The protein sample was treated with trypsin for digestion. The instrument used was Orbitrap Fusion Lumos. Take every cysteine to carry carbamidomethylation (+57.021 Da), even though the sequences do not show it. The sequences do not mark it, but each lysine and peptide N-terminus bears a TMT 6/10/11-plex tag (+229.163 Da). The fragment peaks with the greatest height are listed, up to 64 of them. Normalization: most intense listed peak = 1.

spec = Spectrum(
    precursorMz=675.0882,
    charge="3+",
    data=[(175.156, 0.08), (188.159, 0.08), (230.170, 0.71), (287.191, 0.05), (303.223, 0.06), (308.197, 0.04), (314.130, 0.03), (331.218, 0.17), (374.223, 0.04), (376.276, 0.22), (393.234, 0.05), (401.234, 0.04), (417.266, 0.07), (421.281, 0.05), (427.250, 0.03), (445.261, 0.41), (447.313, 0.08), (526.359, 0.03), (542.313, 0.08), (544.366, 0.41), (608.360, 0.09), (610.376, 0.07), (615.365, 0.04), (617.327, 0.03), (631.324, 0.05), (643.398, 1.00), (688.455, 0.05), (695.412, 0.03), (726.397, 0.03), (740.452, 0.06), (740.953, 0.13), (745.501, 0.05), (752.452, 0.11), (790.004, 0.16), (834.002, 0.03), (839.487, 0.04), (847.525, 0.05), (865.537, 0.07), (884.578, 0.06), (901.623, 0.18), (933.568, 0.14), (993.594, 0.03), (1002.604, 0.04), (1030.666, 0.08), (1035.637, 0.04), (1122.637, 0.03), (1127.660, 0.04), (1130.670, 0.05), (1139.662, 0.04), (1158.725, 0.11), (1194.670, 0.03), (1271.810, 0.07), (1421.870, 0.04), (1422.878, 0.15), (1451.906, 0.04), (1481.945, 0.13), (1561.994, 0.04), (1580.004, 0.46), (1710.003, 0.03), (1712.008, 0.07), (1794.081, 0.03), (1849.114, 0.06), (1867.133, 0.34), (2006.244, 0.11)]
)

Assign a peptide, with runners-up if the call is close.
TNPPLIQEKPAK
Estimated confidence: 0.99

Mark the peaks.
cleaved tag at 230.170, a(1) at 303.223, internal-PPL at 308.197, b(1) at 331.218, y(1) at 376.276, a(2) at 417.266, internal-PPLI at 421.281, b(2)-H2O at 427.250, b(2) at 445.261, y(2) at 447.313, y(3)-H2O at 526.359, b(3) at 542.313, y(3) at 544.366, internal-QEK at 615.365, b(9)++ at 740.452, b(5) at 752.452, y(10)++ at 790.004, b(6)-H2O at 847.525, b(6) at 865.537, y(4) at 901.623, b(7) at 993.594, y(5) at 1030.666, b(8) at 1122.637, y(6) at 1158.725, y(7) at 1271.810, y(9) at 1481.945

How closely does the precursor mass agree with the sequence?
Against the calculated m/z of 675.0888, the error is -0.9 ppm.